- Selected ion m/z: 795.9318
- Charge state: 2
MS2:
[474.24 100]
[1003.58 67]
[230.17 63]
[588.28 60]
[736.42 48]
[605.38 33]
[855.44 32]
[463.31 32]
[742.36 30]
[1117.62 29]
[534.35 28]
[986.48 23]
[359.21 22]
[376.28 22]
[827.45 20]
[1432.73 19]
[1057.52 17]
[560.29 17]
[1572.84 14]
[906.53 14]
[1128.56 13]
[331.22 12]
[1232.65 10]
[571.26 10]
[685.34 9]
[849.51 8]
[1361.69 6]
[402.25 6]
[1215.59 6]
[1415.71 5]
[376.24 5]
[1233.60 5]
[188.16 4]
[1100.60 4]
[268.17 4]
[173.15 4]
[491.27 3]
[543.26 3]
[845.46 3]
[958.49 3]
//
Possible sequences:
* [TMT6plex]-EDNPGIMAASK[TMT6plex], secure, 99%
Chemical formula: C62[13C]8H117N15[15N]2O22S | Monoisotopic mass: 1589.8489 Da | Bond coverage: 10 of 10 | Precursor neutral mass: 1589.849 Da
Peak annotations: 376.28 is y1, 463.31 is y2, 534.35 is y3, 605.38 is y4, 736.42 is y5, 849.51 is y6, 906.53 is y7, 1003.58 is y8, 1117.62 is y9, 1232.65 is y10, 359.21 is b1, 474.24 is b2, 588.28 is b3, 685.34 is b4, 742.36 is b5, 855.44 is b6, 986.48 is b7, 1057.52 is b8, 1128.56 is b9, 1215.59 is b10, 1100.60 is y9-NH3, 571.26 is b3-NH3, 331.22 is a1, 560.29 is a3, 827.45 is a6, 958.49 is a7, 268.17 is int(PGI), 230.17 is cleaved tag

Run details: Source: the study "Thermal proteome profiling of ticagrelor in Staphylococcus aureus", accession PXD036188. The sample material stems from Staphylococcus aureus. Sample conditions: tmt mix: ticagrelor doses and temperatures (2D thermal proteome profiling). The protein sample was treated with trypsin for digestion. Mass spectrometer: Q Exactive.